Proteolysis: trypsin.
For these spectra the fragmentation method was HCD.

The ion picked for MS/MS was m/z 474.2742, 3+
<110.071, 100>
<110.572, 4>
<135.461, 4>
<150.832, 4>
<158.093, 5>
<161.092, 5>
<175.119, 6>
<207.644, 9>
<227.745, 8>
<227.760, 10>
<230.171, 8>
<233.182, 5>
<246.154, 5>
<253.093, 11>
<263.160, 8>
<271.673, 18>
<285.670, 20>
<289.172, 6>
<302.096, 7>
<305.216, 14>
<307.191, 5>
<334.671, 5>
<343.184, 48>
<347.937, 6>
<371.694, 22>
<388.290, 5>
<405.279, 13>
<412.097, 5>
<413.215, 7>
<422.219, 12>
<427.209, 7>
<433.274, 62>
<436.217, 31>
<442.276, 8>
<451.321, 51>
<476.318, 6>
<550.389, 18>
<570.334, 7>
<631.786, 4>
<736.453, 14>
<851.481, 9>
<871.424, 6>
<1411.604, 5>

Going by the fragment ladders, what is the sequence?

The precursor's neutral mass is 1419.801 Da, given m/z 474.2742 and charge 3+.

y ions: C-terminus first, starting mass water plus a proton (19.018):
y1 451.321: +432.303 = K(+304.21)
y2 550.389: +99.068 = V
y(n) 736.453: +186.064 = possibly W, or A + D, or E + G
y(n) 851.481: +115.028 = D
Going from the last y ion to the whole peptide (MH+): 569.33 = possibly H + Q, after taking off the terminal +304.21

b series, read from the N-terminus, starting from a proton (1.007):
b1 433.274: +432.267 = Q with the terminal +304.21
b2 570.334: +137.060 = H
b(n) 871.424: +301.090 = possibly D + W
The whole peptide (MH+ - H2O) lies 531.37 above the last b ion, matching possibly K(+304.21) + V

Partial sequence: (+304.21)-QHD<186.064>VK(+304.21).

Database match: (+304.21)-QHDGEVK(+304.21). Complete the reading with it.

The gap of 186.064 is GE, calculated 186.064.
Peptide mass: 1419.797 Da (calculated).

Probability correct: 0.99
Interpreted peaks:
H immonium	110.071
int(HD)	253.093
b2++	285.670
int(DGE)	302.096
intact tag	305.216
b3-NH3++	334.671
b3++	343.184
b4++	371.694
a1	405.279
b5-H2O++	427.209
b1	433.274
b5++	436.217
y1	451.321
y2	550.389
b2	570.334
y4	736.453
y5	851.481
b5	871.424